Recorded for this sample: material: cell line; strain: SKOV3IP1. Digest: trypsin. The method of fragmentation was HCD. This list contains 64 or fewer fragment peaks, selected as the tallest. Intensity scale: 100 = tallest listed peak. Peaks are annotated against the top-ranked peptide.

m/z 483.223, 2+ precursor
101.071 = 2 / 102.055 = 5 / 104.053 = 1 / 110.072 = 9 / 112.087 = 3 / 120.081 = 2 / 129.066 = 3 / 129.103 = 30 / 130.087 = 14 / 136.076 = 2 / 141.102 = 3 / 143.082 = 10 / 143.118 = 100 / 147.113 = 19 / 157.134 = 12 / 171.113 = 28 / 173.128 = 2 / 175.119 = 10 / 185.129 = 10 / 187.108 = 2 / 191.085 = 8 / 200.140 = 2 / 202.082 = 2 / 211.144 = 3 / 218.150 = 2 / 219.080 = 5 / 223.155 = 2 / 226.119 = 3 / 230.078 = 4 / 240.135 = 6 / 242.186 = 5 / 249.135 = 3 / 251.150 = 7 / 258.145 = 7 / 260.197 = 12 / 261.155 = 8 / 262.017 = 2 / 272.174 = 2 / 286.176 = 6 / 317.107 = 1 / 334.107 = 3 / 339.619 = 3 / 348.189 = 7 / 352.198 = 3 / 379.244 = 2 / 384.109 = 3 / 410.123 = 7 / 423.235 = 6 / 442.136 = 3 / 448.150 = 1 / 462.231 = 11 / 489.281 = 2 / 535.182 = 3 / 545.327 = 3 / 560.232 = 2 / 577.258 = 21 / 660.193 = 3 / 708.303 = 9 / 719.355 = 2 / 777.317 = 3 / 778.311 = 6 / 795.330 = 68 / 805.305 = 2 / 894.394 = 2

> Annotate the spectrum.
147.113 (y1) | 261.155 (y2) | 348.189 (y3) | 462.231 (y4) | 577.258 (y5) | 708.303 (y6) | 795.330 (y7) | 894.394 (y8) | 171.113 (b2) | 258.145 (b3) | 129.103 (y1-H2O) | 130.087 (y1-NH3) | 560.232 (y5-NH3) | 777.317 (y7-H2O) | 778.311 (y7-NH3) | 240.135 (b3-H2O) | 143.118 (a2) | 187.108 (internal VS) | 191.085 (internal SM-CO) | 202.082 (internal NS) | 219.080 (internal SM) | 230.078 (internal DN) | 317.107 (internal DNS) | 334.107 (internal SMD) | 448.150 (internal SMDN) | 104.053 (imm. M)

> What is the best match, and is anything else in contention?
AVSMDNSNK (very high)

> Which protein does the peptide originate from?
Forkhead box protein O3 (FOXO3, O43524), residues 251 to 259.

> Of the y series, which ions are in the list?
y1, y2, y3, y4, y5, y6, y7 and y8.

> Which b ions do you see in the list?
b2 and b3.